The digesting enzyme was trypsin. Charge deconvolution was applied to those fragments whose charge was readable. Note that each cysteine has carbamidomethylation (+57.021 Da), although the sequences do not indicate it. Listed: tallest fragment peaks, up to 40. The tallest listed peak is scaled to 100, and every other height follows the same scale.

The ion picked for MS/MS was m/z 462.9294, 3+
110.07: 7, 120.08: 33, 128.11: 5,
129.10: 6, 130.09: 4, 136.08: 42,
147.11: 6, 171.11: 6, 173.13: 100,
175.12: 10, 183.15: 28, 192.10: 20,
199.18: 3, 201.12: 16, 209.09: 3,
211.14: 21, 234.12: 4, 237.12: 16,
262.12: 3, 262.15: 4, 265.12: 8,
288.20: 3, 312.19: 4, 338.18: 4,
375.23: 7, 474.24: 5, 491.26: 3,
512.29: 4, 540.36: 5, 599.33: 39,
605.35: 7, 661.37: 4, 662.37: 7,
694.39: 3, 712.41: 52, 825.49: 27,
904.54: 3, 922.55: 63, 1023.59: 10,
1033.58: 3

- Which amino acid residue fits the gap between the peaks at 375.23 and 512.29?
  The separation is 137.06, consistent with histidine (H) at residue mass 137.06.

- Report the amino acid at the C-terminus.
  R, arginine.

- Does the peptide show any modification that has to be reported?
  No.

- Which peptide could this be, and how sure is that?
  SLYTPLLSHISR, 99%

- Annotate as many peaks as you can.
  immonium H 110.07, immonium Y 136.08, a2 173.13, y1 175.12, int(PL-CO) 183.15, b2 201.12, int(PL) 211.14, int(YT-CO) 237.12, y2 262.15, int(YT) 265.12, int(TPL) 312.19, int(LSH) 338.18, y3 375.23, y4 512.29, y5 599.33, y6-H2O 694.39, y6 712.41, y7 825.49, y8-H2O 904.54, y8 922.55, y9 1023.59

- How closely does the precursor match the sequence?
  m/z calculated: 462.9295. Resulting error: -0.2 ppm.